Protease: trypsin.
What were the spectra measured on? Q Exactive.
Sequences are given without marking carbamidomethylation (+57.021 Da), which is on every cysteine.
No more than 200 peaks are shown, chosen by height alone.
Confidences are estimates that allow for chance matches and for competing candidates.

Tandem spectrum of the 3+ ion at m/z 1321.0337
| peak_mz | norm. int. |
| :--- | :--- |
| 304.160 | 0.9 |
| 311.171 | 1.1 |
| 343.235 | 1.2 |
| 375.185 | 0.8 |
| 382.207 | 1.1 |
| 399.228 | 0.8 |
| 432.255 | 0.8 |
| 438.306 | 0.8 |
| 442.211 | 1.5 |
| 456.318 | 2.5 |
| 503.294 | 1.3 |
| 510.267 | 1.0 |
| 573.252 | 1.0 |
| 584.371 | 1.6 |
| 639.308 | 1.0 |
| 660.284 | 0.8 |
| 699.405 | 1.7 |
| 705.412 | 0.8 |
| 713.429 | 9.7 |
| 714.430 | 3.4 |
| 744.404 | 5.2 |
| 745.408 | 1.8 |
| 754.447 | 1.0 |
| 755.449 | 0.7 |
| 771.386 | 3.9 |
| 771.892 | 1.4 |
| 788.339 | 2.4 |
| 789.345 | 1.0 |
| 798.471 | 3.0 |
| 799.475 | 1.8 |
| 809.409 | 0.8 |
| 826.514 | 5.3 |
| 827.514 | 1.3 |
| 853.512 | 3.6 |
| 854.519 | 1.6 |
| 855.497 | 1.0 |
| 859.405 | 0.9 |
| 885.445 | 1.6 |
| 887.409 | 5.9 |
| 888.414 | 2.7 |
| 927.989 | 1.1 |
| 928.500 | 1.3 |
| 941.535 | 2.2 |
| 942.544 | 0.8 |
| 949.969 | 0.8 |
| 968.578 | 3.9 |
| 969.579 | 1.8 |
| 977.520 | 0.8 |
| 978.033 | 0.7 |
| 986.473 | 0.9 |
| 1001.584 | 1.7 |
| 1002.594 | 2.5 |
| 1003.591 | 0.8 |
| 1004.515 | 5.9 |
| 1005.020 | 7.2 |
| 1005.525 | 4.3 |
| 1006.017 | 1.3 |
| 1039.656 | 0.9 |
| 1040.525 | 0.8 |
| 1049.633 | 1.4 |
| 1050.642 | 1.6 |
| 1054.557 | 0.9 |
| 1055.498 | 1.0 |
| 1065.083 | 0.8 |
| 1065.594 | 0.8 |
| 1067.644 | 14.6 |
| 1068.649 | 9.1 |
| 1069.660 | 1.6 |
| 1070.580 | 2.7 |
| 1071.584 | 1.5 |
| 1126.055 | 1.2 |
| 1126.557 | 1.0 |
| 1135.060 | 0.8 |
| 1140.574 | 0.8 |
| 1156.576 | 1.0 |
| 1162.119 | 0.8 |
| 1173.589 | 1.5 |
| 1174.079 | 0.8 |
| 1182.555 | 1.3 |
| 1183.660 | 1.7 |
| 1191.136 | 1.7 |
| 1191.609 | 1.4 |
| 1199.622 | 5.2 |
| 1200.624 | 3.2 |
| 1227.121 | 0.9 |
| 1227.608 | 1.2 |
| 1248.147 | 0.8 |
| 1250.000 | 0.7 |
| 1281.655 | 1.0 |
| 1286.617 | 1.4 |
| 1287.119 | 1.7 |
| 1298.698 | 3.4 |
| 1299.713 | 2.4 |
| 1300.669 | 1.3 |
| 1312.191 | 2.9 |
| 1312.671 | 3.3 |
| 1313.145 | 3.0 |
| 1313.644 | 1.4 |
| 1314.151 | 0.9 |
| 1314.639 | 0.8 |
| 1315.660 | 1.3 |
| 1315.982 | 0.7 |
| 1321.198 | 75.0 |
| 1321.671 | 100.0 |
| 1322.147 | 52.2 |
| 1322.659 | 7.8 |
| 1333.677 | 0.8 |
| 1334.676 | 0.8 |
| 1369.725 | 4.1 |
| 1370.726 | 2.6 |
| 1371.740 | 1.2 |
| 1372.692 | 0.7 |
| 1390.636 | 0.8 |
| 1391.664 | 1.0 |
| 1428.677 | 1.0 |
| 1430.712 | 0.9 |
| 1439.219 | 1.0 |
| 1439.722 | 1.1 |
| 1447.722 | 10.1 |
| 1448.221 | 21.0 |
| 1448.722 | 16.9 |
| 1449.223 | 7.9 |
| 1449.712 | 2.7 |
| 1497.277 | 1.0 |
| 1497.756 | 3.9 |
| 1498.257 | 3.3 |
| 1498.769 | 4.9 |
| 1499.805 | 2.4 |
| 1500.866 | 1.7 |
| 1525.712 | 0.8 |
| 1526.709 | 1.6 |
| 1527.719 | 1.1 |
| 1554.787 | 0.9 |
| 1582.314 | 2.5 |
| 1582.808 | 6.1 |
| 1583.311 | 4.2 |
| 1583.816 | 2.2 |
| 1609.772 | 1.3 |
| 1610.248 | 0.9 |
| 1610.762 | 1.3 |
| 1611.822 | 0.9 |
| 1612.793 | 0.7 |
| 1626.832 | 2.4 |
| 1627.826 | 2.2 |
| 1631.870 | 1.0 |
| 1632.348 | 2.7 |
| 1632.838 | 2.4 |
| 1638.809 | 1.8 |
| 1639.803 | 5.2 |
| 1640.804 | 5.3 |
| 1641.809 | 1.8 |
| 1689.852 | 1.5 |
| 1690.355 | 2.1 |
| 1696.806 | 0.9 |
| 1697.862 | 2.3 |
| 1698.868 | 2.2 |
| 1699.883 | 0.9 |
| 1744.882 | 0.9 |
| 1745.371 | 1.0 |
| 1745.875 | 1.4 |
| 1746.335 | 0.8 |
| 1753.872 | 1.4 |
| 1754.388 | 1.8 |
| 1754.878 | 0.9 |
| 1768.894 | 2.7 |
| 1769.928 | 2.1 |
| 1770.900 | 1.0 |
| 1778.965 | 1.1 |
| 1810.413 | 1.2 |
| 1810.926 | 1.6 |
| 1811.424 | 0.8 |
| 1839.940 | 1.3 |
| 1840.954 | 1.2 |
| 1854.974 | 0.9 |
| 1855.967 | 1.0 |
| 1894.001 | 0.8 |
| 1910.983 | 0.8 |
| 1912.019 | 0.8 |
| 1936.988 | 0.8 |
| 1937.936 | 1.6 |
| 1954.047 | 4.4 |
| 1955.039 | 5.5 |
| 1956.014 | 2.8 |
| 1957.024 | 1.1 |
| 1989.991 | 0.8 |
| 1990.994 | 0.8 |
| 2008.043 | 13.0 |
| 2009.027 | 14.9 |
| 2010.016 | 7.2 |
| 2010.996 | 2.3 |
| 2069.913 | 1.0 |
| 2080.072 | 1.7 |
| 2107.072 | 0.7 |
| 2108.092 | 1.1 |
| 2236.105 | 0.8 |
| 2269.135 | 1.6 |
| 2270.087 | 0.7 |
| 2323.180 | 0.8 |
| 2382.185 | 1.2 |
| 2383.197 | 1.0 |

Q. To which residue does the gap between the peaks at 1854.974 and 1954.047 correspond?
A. The spacing of 99.073 matches valine (V), whose residue mass is 99.068.

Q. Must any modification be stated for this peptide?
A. No reportable modification.

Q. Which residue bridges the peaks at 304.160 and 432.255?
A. With a residue mass of 128.095, lysine (K) matches the gap of 128.095.

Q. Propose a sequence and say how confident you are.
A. TLKIQDVGLVPMGGVMSGAVPAAAAQEAVEEDIPIAKER
Certainty: 99%

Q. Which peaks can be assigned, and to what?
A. {"1448.221": "y29 2+ M+1", "1448.722": "y29 2+ M+2", "1067.644": "b10", "2008.043": "y19", "1447.722": "y29 2+", "713.429": "y6", "1068.649": "b10 M+1", "1449.223": "y29 2+ M+3", "1005.020": "y19 2+ M+1", "1582.808": "y32 2+ M+1", "1004.515": "y19 2+", "1955.039": "b20 M+1", "826.514": "y7", "1199.622": "y10", "1954.047": "b20", "1005.525": "y19 2+ M+2", "1583.311": "y32 2+ M+2", "1369.725": "y12", "968.578": "b9", "1298.698": "y11", "714.430": "y6 M+1", "1200.624": "y10 M+1", "798.471": "b7", "1768.894": "y16", "1070.580": "y9", "1370.726": "y12 M+1", "456.318": "b4", "1582.314": "y32 2+", "1626.832": "y14", "1697.862": "y15", "1698.868": "y15 M+1", "941.535": "y8", "1583.816": "y32 2+ M+3", "1627.826": "y14 M+1", "969.579": "b9 M+1", "799.475": "b7 M+1", "699.405": "b6", "584.371": "b5", "1069.660": "b10 M+2", "1050.642": "b10-H2O M+1", "442.211": "int. PMGGV", "1071.584": "y9 M+1", "1049.633": "b10-H2O", "1745.875": "y35-NH3 2+ M+2", "827.514": "y7 M+1", "503.294": "y4", "1839.940": "y17", "343.235": "b3", "1840.954": "y17 M+1", "1371.740": "y12 M+2", "1439.722": "y29-NH3 2+ M+1", "382.207": "int. PAAAA", "311.171": "int. PAAA", "927.989": "b19 2+", "2108.092": "y20 M+1", "1281.655": "y11-NH3", "1439.219": "y29-NH3 2+", "573.252": "int. PMGGVM", "1855.967": "b19 M+1", "1631.870": "y33 2+", "510.267": "int. PAAAAQ", "1497.277": "y30 2+", "1745.371": "y35-NH3 2+ M+1", "855.497": "b8", "1854.974": "b19", "1744.882": "y35-NH3 2+", "304.160": "y2", "1039.656": "a10", "1227.121": "y24 2+", "1699.883": "y15 M+2", "1333.677": "y27 2+", "1910.983": "y18", "942.544": "y8 M+1", "1990.994": "y19-H2O M+1", "432.255": "y3", "1894.001": "b38 2+", "977.520": "b20 2+", "438.306": "b4-H2O", "1936.988": "b20-NH3", "1989.991": "y19-H2O", "2107.072": "y20"}